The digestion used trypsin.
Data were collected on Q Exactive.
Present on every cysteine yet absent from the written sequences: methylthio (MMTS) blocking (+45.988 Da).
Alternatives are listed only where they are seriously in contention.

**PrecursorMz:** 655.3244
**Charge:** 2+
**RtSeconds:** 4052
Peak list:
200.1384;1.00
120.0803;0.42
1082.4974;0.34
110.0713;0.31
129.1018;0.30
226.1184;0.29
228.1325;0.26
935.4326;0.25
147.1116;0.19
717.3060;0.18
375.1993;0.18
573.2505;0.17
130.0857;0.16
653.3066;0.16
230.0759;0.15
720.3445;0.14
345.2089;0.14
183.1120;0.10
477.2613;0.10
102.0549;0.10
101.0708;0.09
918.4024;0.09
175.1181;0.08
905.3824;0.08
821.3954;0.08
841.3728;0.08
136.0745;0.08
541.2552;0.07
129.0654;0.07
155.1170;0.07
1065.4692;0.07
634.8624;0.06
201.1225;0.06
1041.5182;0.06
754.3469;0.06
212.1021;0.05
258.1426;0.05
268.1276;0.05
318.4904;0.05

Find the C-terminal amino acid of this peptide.
Lysine, K.

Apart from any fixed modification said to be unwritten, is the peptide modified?
Modifications to report: none.

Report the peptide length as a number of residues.
It has 11 residues.

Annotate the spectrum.
y1	147.1116
y4	477.2613
y6	720.3445
y7	821.3954
y8	935.4326
y9	1082.4974
b2	228.1325
b3	375.1993
y1-H2O	129.1018
y1-NH3	130.0857
y2-NH3	258.1426
y8-NH3	918.4024
y9-NH3	1065.4692
a2	200.1384
Q immonium	101.0708
E immonium	102.0549
F immonium	120.0803

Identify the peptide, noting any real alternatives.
{"NLFNTNETTQK": "99%"}

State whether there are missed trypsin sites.
No missed cleavages.

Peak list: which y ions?
y1, y4, y6, y7, y8 and y9.

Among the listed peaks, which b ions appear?
b2 and b3.